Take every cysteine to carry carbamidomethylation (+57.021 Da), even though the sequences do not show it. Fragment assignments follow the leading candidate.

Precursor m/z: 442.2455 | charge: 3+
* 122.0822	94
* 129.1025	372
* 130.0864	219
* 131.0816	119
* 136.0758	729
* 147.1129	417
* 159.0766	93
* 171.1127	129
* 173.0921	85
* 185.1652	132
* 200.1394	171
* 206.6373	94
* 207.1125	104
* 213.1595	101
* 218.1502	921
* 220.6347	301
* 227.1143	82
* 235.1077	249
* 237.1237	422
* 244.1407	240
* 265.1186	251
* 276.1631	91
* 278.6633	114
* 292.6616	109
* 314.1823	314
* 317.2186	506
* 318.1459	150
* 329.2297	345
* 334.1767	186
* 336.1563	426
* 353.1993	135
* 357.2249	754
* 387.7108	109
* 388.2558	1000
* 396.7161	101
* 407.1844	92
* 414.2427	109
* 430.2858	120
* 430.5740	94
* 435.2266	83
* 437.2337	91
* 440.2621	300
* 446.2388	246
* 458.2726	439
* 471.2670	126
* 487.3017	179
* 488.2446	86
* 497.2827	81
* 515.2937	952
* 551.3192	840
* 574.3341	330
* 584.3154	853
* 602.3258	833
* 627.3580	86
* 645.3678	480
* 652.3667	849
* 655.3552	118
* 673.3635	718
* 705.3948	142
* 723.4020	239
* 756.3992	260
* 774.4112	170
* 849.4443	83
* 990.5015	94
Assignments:
y1: 147.1129
y2: 218.1502
y3: 317.2186
y4: 388.2558
y5: 551.3192
y5 2+: 276.1631
y6: 652.3667
y7: 723.4020
b2: 244.1407
b3: 357.2249
b4: 458.2726
b5: 515.2937
b6: 602.3258
b7: 673.3635
b8: 774.4112
b8 2+: 387.7108
y1-H2O: 129.1025
y1-NH3: 130.0864
y2-H2O: 200.1394
y7-H2O: 705.3948
y7-H2O 2+: 353.1993
y8-H2O 2+: 396.7161
y9-H2O: 849.4443
b2-NH3: 227.1143
b4-H2O: 440.2621
b4-H2O 2+: 220.6347
b5-H2O: 497.2827
b6-H2O: 584.3154
b6-H2O 2+: 292.6616
b7-H2O: 655.3552
b8-H2O: 756.3992
b10-H2O: 990.5015
a3: 329.2297
a5: 487.3017
a6: 574.3341
a7: 645.3678
internal-TG-CO: 131.0816
internal-TG: 159.0766
internal-AV: 171.1127
internal-AT: 173.0921
internal-YA-CO: 207.1125
internal-YA: 235.1077
internal-TY-CO: 237.1237
internal-TY: 265.1186
internal-ATY-H2O: 318.1459
internal-YAV: 334.1767
internal-ATY: 336.1563
internal-TYAV: 435.2266
imm Y: 136.0758
Peptide candidates:
1) RSLTGSATYAVAK (0.99)
Calculated monoisotopic mass: 1323.7147 Da | Bonds covered: 11 of 12 | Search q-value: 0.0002 | Organism: Mycobacterium tuberculosis | Measured neutral mass: 1323.715 Da

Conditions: The sample material stems from Mycobacterium tuberculosis TBR27. Sample conditions: material: inner membrane domain fraction; medium: Middlebrook 7H9 with OADC. Enzyme: trypsin. The data come from Q Exactive.